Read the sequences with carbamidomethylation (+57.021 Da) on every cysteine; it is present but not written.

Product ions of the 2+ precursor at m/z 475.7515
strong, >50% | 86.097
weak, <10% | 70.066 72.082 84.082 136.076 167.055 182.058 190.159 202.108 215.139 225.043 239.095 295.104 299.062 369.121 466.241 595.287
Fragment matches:
m/z 466.241: y(4)
m/z 595.287: y(5) +E
m/z 215.139: a(2)
m/z 86.097: imm L/I
m/z 136.076: imm Y
Top candidate: ELLEAGYR (confidence 0.90)
Intensity explained: 71%
Bonds covered: 2 of 7
Order taken from the database: E1-L3, A5-R8

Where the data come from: Runs appear to be phosphoproteomic analyses (HAMMOC phosphopeptide enrichment) of Klebsiella pneumoniae and a magA-related sample. The enzyme used for digestion was trypsin.